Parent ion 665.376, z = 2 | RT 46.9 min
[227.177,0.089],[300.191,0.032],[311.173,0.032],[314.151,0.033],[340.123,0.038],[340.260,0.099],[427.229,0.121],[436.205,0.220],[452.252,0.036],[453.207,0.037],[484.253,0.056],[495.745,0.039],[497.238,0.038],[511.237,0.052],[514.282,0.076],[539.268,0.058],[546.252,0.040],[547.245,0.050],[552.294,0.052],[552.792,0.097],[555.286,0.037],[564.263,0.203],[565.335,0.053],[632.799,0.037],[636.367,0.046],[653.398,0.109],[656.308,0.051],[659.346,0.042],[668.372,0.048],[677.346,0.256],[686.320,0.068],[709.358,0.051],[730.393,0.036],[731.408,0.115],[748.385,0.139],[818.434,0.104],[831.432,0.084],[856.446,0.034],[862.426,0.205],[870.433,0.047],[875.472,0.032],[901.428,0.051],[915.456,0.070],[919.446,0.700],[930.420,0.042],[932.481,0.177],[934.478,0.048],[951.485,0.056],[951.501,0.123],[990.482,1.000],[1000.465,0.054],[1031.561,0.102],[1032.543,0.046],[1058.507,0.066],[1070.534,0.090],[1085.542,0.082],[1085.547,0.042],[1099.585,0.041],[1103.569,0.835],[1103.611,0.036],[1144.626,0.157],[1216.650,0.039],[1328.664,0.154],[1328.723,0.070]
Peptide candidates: {"LILAGNALQSDSK": "very high"}
Mods: none; Explained intensity: 60%; Bonds covered: 9 of 12; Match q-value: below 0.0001; Species: Homo sapiens
Interpreted peaks: 227.177 [b(2)], 340.260 [b(3)], 427.229 [internal NALQ], 436.205 [y(4)], 495.745 [y(10)^2], 546.252 [y(5)-H2O], 552.294 [y(11)^2], 564.263 [y(5)], 565.335 [b(6)-NH3], 636.367 [b(7)-NH3], 653.398 [b(7)], 677.346 [y(6)], 748.385 [y(7)], 862.426 [y(8)], 901.428 [y(9)-H2O], 919.446 [y(9)], 990.482 [y(10)], 1103.569 [y(11)], 1216.650 [y(12)]

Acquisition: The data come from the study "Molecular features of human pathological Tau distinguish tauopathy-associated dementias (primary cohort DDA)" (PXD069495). Source organism: Homo sapiens. Experimental condition: material: cerebral cortex; clinical group: chronic traumatic encephalopathy; extract: sarkosyl-insoluble fraction. Proteolysis: trypsin. What were the spectra measured on? timsTOF Pro.